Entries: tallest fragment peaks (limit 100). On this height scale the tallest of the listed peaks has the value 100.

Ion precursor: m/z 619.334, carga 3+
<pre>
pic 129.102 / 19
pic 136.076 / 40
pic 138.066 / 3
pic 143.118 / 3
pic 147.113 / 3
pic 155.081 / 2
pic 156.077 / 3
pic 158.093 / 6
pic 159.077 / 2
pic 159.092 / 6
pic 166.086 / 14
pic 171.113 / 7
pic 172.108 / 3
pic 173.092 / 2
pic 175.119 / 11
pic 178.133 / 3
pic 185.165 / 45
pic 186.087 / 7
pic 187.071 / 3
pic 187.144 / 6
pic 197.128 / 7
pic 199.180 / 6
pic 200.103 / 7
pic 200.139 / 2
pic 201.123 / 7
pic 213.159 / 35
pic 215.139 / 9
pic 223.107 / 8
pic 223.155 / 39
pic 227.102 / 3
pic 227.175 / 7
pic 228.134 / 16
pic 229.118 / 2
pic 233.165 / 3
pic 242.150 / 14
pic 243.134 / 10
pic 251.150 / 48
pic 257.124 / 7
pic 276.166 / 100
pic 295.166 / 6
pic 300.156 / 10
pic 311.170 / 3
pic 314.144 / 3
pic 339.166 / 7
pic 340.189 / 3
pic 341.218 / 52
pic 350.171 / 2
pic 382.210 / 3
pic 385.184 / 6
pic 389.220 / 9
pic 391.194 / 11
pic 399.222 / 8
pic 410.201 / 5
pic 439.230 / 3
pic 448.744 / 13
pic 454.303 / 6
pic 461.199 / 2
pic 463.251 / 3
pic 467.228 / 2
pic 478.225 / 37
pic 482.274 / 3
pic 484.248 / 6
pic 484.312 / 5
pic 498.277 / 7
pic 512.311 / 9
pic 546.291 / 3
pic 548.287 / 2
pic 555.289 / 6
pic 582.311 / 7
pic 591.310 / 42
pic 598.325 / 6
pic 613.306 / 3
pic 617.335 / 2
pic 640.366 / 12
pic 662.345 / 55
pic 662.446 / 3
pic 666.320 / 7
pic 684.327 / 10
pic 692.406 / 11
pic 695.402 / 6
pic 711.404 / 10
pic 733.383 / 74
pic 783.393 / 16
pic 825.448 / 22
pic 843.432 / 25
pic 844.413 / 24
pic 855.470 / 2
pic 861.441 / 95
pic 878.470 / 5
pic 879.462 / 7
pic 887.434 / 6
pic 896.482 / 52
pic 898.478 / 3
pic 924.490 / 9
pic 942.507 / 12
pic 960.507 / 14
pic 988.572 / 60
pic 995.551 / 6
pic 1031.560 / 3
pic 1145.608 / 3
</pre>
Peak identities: 143.118 = int(GL-CO); 158.093 = y1-NH3; 159.077 = int(EG-CO); 171.113 = int(GL); 172.108 = int(QA-CO); 175.119 = y1; 185.165 = a2; 186.087 = int(AN); 187.071 = int(EG); 200.103 = int(QA); 200.139 = int(VQ-CO); 201.123 = int(LS); 213.159 = b2; 215.139 = int(LE-CO); 228.134 = int(VQ); 242.150 = int(LGA); 243.134 = int(LE); 257.124 = int(AAN); 276.166 = y2; 300.156 = int(LEG); 314.144 = int(GAAN); 391.194 = y3; 399.222 = b4; 461.199 = y4-NH3; 478.225 = y4; 484.312 = a5; 512.311 = b5; 591.310 = y5; 640.366 = b7; 662.345 = y6; 711.404 = b8; 733.383 = y7; 825.448 = b9; 843.432 = y8-H2O; 844.413 = y8-NH3; 861.441 = y8; 878.470 = b10-H2O; 879.462 = b10-NH3; 896.482 = b10; 942.507 = y9-H2O; 960.507 = y9; 995.551 = b11
Rank 1: VLEGLGAANAVQAALSDTR
ID confidence: very strong, 99%
Could also be: none
PTMs: none; Theoretical neutral mass: 1854.9799 Da; Matched intensity: 61%; Protein match: Tudor domain-containing protein (NEMVEDRAFT_v1g246510, A7SP53); Position in protein: 3164-3182; Residues the ladder does not order: V1-L2, E3-G4, G6-A7

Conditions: Material from Nematostella vectensis was analysed. The study compares proteomes, especially toxin abundances, across life stages of the sea anemone Nematostella vectensis. Unfertilized eggs (4 replicates) were re-run separately from other stages to avoid carry-over of abundant adult toxins, and one adult female sample was re-run for comparability with the earlier dataset. Peptides were produced with trypsin as the protease. Run on Q Exactive. Multiply charged fragments may be listed at their singly charged m/z, since the data were charge-deconvoluted.